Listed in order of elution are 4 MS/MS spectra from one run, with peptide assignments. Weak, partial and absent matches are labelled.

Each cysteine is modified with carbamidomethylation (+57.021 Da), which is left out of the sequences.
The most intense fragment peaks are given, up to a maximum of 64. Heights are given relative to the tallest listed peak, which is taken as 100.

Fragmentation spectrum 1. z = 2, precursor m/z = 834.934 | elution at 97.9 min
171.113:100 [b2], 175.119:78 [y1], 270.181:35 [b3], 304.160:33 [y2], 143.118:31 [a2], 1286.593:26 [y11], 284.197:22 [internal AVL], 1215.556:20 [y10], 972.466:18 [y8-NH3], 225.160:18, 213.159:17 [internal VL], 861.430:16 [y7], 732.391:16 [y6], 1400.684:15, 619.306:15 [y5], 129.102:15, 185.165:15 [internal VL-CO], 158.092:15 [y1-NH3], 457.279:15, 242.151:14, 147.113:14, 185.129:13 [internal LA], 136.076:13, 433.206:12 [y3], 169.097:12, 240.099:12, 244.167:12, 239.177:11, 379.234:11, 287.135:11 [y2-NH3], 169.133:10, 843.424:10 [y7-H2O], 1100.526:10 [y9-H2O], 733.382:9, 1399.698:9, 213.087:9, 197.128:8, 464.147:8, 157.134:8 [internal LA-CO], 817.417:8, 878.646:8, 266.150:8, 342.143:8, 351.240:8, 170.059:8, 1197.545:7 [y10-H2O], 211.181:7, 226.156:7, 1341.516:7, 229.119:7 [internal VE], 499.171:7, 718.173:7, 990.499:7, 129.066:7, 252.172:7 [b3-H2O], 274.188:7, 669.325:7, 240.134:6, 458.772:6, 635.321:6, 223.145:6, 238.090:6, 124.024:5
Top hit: VAVLAN[Ammonia-loss]EQELSVEER
Chance of being right: 40%
Other possibilities: VAVLANEQ[Ammonia-loss]ELSVEER - 35%
Same sequence; the site is what is uncertain.

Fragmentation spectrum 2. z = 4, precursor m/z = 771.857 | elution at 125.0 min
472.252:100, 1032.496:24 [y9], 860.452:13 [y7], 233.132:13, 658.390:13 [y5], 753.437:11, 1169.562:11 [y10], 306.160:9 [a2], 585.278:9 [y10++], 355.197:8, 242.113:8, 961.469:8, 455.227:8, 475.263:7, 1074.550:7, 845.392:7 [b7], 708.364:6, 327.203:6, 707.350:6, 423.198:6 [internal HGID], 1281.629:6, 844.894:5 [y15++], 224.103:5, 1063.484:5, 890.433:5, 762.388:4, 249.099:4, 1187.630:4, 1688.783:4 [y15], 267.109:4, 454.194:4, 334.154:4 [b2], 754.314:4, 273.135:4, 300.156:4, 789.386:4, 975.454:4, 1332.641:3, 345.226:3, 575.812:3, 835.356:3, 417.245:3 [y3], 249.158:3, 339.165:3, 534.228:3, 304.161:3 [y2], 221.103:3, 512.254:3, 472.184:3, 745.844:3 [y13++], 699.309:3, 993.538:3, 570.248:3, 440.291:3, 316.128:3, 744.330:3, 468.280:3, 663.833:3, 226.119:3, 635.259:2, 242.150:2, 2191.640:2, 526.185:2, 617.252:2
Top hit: FWEVVS[Dehydrated]DEHGIDPTGTYHGDSDLQLER
Chance of being right: 10%
Other possibilities: FWEVVSD[Dehydrated]EHGIDPTGTYHGDSDLQLER - 10%; FWEVVSDEHGID[Dehydrated]PTGTYHGDSDLQLER - 5%; FWE[Dehydrated]VVSDEHGIDPTGTYHGDSDLQLER - 5%
Same sequence; the site is what is uncertain.

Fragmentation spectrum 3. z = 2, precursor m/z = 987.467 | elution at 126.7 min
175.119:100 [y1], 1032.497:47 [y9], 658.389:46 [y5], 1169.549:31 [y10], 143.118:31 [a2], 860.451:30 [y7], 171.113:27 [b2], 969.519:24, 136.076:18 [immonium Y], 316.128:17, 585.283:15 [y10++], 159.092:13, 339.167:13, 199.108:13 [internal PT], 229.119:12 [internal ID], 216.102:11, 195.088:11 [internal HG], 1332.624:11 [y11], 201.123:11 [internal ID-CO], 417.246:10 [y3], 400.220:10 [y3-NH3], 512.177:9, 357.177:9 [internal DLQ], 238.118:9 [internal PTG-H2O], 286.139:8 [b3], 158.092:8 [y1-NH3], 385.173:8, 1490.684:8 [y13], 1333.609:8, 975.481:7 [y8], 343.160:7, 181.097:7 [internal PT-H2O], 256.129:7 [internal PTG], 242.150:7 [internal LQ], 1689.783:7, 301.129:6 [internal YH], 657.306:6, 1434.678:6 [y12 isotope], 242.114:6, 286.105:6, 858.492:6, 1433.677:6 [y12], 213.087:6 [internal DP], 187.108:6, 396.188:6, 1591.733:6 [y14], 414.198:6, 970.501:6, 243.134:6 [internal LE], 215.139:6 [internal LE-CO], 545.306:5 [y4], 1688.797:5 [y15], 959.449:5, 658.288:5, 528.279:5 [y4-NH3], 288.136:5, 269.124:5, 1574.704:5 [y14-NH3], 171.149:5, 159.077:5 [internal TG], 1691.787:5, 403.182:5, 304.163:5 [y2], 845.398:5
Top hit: GIDPTGTYHGDSDLQLER
Chance of being right: 99%
Molecular formula: C83H128N24O32
Explained intensity: 73%
Protein match: Tubulin beta-1/beta-2 chain (TUBB1, P04690)
Organism: Chlamydomonas reinhardtii

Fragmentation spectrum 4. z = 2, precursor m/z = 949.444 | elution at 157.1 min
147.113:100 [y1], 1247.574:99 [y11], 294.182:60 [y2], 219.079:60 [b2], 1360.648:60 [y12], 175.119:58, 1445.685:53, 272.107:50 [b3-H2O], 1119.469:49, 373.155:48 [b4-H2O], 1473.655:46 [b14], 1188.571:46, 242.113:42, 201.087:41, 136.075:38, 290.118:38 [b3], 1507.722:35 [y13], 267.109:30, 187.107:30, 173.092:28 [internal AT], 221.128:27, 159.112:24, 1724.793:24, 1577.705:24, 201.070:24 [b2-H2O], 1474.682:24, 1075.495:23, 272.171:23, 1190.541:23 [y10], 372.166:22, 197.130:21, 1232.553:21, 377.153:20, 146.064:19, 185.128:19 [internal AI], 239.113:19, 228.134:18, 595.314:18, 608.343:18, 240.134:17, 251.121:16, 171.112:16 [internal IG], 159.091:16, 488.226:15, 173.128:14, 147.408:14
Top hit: MSATFIGNSTAIQEMFK and a sodium ion in place of a proton (+21.982 Da), position not fixed by the fragments
Chance of being right: 90%
Protein match: Tubulin beta-1/beta-2 chain (TUBB1, P04690)
Organism: Chlamydomonas reinhardtii

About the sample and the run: The specimen is from Chlamydomonas reinhardtii. The study characterises the ciliary glycocalyx of Chlamydomonas reinhardtii, whose main component is the mucin-like glycoprotein FMG1B, using cryo-EM, cryo-ET and proteomics, and compares wild type with fmg1b and fmg1a-fmg1b mutants. The runs deposited here are in-source CID LC-MS/MS analyses of isolated cilia from the wild-type strain, used to identify N-glycosites of FMG1B. Experimental condition: strain: M32; genotype: wild type; material: isolated cilia. The protease here was trypsin. Instrument: Q Exactive HF; fragmentation: HCD.